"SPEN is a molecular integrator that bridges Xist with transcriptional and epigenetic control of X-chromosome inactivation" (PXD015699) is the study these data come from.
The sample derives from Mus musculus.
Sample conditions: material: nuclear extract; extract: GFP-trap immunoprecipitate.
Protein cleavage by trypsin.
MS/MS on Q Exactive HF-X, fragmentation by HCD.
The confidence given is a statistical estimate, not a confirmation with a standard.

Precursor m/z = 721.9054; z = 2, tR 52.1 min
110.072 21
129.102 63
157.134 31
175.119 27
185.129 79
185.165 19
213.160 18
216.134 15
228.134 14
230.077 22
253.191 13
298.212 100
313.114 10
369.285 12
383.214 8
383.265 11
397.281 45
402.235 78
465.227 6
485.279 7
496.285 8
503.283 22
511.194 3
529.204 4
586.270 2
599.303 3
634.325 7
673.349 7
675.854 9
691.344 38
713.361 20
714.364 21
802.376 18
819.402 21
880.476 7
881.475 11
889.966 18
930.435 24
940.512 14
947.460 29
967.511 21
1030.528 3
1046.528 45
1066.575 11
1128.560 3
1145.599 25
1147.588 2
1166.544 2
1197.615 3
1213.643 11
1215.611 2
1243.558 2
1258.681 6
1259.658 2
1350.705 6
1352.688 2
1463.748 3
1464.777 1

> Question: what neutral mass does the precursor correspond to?
Neutral mass: 1441.796 Da; formula: (m/z − 1.00728) × 2.

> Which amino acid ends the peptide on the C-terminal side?
The residue is lysine (K).

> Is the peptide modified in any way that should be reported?
No, nothing to report.

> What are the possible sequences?
ALIVVQQGMTPSAK [0.99]

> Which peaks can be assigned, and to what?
{"y1-H2O": 129.102, "a2": 157.134, "b2": 185.129, "internal-IV-CO": 185.165, "internal-IV": 213.160, "internal-VQ": 228.134, "b3": 298.212, "a4": 369.285, "b4": 397.281, "y4": 402.235, "y9-H2O 2+": 465.227, "y5": 503.283, "y6": 634.325, "y7": 691.344, "y8-NH3": 802.376, "y8": 819.402, "y9-NH3": 930.435, "y9": 947.460, "y10": 1046.528, "y11": 1145.599, "y12": 1258.681}
Likely interfering peptide: NDTAAVQLHFVSGNNVLAHR/3 at m/z 721.71, with y1 175.119, b2 230.077, y3 383.214, y8 880.476, y9 967.511, y10 1066.575, y11 1213.643, y12 1350.705